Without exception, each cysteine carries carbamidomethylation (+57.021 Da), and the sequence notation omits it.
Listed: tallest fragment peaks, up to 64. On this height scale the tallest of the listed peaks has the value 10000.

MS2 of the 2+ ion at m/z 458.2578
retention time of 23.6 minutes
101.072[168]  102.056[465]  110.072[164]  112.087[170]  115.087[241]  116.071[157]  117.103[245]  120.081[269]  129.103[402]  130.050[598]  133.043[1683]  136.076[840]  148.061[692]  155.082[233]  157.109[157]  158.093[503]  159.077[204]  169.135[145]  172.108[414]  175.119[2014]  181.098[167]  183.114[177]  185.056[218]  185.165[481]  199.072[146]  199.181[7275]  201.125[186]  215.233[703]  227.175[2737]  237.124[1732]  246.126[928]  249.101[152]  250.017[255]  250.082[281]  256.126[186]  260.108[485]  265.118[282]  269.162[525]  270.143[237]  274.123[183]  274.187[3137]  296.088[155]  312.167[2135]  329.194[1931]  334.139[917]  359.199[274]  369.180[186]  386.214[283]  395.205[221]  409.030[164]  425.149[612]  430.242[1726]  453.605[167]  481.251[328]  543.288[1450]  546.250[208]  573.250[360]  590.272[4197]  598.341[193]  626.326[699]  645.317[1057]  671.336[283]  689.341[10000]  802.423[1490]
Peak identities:
m/z 175.119: y1 +R
m/z 329.194: y3 +PG
m/z 430.242: y4 +T
m/z 590.272: y5 +C
m/z 689.341: y6 +V
m/z 802.423: y7 +I
m/z 227.175: b2 +II
m/z 157.109: y1-18
m/z 158.093: y1-17
m/z 312.167: y3-17
m/z 573.250: y5-17
m/z 671.336: y6-18
m/z 199.181: a2
m/z 155.082: PG internal
m/z 260.108: VC internal
m/z 112.087: immonium R-17
m/z 133.043: immonium C(cam)
Possible sequences:
1. IIVCTPGR [98%]
Modifications: only the fixed ones | Calculated monoisotopic mass: 914.5008 Da | Mass error: +0.3 ppm | Matched intensity: 63% | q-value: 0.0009 | Measured neutral mass: 914.501 Da

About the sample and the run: Organism(s): Mus musculus. The protease used was trypsin. The mass spectrometer used for acquisition was Q Exactive HF.